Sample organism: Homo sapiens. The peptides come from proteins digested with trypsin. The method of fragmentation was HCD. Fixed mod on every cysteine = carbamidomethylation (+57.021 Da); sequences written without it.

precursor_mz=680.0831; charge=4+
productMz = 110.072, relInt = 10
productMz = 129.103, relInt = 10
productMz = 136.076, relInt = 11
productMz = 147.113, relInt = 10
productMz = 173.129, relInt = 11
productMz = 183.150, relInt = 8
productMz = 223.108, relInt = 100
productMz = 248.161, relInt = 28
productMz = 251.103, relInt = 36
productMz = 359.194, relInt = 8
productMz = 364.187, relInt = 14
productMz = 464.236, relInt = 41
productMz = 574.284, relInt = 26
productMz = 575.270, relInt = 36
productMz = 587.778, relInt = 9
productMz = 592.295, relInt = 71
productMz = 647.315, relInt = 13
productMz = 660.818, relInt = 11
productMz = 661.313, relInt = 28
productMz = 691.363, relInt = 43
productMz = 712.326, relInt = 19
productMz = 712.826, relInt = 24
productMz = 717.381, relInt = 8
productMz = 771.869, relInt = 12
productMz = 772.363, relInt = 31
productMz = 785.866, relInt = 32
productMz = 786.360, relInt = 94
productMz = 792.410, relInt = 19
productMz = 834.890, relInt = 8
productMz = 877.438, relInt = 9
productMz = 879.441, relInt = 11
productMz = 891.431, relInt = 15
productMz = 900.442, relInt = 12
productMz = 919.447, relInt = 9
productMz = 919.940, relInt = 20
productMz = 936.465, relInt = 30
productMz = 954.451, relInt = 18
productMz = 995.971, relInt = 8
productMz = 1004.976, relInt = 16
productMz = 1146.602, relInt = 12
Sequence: SYLMNHLAGQN[+0.9840]HGFPLGSTVQSETK (weak, 40%); else SYLMN[+0.9840]HLAGQNHGFPLGSTVQSETK (very weak, 35%); else SYLMNHLAGQ[+0.9840]NHGFPLGSTVQSETK (very weak, 20%)
Protein match: Guanylate-binding protein 6 (GBP6, Q6ZN66)
Location: 52-76
Taxon: Homo sapiens
Measured neutral mass: 2716.303 Da
Peak assignments, assuming the first:
110.07 → imm. H
129.10 → y1-H2O
136.08 → imm. Y
147.11 → y1
223.11 → a2
248.16 → y2
251.10 → b2
359.19 → y3-H2O
364.19 → b3
464.24 → y4
574.28 → y5-H2O
575.27 → y5-NH3
592.30 → y5
691.36 → y6
712.83 → b13²⁺
786.36 → b14²⁺
792.41 → y7
834.89 → b15²⁺
879.44 → y8
891.43 → b16²⁺
919.45 → y9-NH3
919.94 → b17²⁺
936.47 → y9
954.45 → b18-H2O²⁺
1004.98 → b19-H2O²⁺
1146.60 → y11